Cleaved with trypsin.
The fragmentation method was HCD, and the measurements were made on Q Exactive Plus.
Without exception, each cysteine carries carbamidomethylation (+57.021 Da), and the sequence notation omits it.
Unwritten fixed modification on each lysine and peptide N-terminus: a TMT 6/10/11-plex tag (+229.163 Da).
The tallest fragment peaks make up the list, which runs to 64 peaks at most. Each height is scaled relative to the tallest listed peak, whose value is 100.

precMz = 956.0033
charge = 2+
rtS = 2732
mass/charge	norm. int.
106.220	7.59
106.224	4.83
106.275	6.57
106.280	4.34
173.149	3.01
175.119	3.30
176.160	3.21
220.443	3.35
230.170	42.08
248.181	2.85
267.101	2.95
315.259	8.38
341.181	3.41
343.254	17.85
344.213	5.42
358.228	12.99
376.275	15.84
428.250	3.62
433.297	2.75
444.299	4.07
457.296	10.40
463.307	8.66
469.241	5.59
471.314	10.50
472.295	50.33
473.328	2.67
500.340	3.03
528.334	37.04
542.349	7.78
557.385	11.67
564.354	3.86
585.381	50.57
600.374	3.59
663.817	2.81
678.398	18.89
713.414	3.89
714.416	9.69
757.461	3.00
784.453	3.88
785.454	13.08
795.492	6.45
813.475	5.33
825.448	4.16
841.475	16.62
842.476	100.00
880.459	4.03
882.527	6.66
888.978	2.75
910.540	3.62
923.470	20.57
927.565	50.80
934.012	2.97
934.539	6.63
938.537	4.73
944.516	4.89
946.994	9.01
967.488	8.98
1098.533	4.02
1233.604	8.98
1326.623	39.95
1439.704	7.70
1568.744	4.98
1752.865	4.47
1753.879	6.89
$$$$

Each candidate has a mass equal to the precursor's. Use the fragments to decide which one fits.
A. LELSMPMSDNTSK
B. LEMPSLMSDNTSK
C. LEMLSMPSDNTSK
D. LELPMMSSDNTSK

Final answer: D, LELPMMSSDNTSK.

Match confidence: confident
Identified fragments:
585.381	b3
472.295	b2
230.170	whole tag
1326.623	y10
678.398	y4
343.254	b1
376.275	y1
557.385	a3
946.994	p-H2O^2+
967.488	y7
1233.604	b9
463.307	y2
315.259	a1
1439.704	y11
813.475	b5
1568.744	y12
944.516	b6
444.299	a2
880.459	y6
1098.533	y8
564.354	y3
663.817	y10^2+